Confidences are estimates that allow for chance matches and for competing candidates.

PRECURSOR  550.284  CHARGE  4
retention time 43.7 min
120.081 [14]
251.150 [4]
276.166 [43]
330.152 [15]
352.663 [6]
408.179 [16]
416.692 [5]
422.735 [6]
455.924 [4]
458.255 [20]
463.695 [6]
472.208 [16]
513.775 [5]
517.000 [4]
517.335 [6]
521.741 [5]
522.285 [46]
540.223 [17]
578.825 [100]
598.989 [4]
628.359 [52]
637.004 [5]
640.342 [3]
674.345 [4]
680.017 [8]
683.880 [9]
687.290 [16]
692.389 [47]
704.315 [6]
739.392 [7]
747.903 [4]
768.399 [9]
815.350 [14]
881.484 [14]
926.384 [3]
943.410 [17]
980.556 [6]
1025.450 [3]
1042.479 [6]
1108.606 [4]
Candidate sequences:
* IHEC(+57.02)FQQVLQALSRPDTR, 99%
Modifications: carbamidomethylation on C4; Molecular formula: C94H152N30O29S; Monoisotopic mass: 2197.1062 Da; Order not fixed by the main ion series: I1-H2, E3-C4, L12-D16, T17-R18
Peak assignments: y2 at 276.166 | y7^2 at 422.735 | y8^2 at 458.255 | y9^2 at 522.285 | y10^2 at 578.825 | y11^2 at 628.359 | y12^2 at 692.389 | b2 at 251.150 | b4 at 540.223 | b5 at 687.290 | b6 at 815.350 | b6^2 at 408.179 | b7 at 943.410 | b7^2 at 472.208 | b8 at 1042.479 | b8^2 at 521.741 | y9-NH3^2 at 513.775 | y12-NH3^2 at 683.880 | y13-NH3^2 at 747.903 | b7-NH3 at 926.384 | b7-NH3^2 at 463.695 | b8-NH3 at 1025.450 | F immonium at 120.081

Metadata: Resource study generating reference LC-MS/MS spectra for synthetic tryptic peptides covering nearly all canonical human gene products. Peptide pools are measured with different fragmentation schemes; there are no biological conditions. Experimental condition: run type: standard. The technique used to fragment the peptides was HCD. Sample: chemically synthesised peptides.